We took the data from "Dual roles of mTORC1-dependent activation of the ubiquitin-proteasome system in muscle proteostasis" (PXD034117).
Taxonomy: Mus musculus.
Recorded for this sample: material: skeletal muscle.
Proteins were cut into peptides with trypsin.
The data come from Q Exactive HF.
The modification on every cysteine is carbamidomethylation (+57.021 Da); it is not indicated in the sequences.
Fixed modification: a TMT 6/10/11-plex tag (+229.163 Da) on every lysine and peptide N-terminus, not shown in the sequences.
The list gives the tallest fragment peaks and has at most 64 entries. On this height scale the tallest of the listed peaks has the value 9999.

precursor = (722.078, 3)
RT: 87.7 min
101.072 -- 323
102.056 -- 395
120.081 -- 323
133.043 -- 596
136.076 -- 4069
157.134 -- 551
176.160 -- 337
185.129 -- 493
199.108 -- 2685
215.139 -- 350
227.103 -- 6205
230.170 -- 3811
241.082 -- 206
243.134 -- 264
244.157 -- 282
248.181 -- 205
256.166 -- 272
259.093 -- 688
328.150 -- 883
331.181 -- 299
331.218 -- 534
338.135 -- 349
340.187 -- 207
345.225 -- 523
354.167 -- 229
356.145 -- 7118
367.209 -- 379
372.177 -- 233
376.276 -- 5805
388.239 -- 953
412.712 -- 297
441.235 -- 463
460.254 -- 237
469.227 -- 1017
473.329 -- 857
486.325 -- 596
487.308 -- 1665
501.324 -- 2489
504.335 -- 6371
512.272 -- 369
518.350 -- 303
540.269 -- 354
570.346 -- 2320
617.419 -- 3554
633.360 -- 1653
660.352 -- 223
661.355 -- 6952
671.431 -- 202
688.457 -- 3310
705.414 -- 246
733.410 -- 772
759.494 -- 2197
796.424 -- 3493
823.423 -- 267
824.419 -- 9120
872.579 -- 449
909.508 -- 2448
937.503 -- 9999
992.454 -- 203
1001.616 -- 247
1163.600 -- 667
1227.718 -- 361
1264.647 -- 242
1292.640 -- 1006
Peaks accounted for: 101.072 is immonium Q | 102.056 is immonium E | 133.043 is immonium C(cam) | 136.076 is immonium Y | 157.134 is int LA-CO | 185.129 is int LA | 199.108 is int PE-CO | 215.139 is int EL-CO | 227.103 is int PE | 230.170 is tag ion | 241.082 is int EE-H2O | 243.134 is int EL | 244.157 is y(2)-NH3(2+) | 256.166 is int LAA | 259.093 is int EE | 331.218 is b(1) | 338.135 is int PEE-H2O | 340.187 is int LPE | 354.167 is int EEL-H2O | 356.145 is int PEE | 372.177 is int EEL | 376.276 is y(1) | 388.239 is b(2) | 469.227 is int LPEE | 473.329 is a(3) | 486.325 is y(2)-H2O | 487.308 is y(2)-NH3 | 501.324 is b(3) | 504.335 is y(2) | 540.269 is int PEELA | 617.419 is y(3) | 633.360 is a(4) | 661.355 is b(4) | 671.431 is y(4)-NH3 | 688.457 is y(4) | 759.494 is y(5) | 796.424 is a(5) | 824.419 is b(5) | 872.579 is y(6) | 909.508 is a(6) | 937.503 is b(6) | 1001.616 is y(7) | 1163.600 is b(8) | 1227.718 is y(9) | 1264.647 is a(9) | 1292.640 is b(9)
ID: TGLCYLPEELAALQK (firm, 99%)
Mods: only the fixed ones
Chemical formula: C92[13C]8H164N20[15N]2O28S
Cleavages seen: 13 of 14
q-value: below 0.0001
Precursor neutral mass: 2163.212 Da
Stretches of unproven order: P7-E8